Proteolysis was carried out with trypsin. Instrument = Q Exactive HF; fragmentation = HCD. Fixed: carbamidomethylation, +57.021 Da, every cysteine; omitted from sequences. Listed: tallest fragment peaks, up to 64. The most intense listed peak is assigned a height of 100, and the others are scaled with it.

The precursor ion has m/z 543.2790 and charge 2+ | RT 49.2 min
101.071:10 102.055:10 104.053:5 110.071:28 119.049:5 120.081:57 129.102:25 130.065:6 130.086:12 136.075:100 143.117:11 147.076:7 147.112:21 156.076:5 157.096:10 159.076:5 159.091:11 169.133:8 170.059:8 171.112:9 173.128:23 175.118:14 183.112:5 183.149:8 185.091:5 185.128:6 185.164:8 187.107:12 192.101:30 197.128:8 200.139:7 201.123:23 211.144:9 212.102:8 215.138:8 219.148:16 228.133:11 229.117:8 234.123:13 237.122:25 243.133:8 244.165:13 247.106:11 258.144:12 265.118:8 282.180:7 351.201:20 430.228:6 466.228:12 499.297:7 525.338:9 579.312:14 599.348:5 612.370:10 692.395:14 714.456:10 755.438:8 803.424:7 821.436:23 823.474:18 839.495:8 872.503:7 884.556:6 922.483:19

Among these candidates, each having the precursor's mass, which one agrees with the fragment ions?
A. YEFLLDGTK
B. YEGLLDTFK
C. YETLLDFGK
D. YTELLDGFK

Best fit: D
Matching b and y ions: 2 for A, 2 for B, 6 for C and 8 for D.

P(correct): 0.99
Peak labels:
| m/z | ion |
|---|---|
| 102.055 | E immonium |
| 120.081 | F immonium |
| 129.102 | y1-H2O |
| 130.086 | y1-NH3 |
| 136.075 | Y immonium |
| 147.112 | y1 |
| 237.122 | a2 |
| 247.106 | b2-H2O |
| 265.118 | b2 |
| 351.201 | y3 |
| 466.228 | y4 |
| 579.312 | y5 |
| 692.395 | y6 |
| 803.424 | y7-H2O |
| 821.436 | y7 |
| 922.483 | y8 |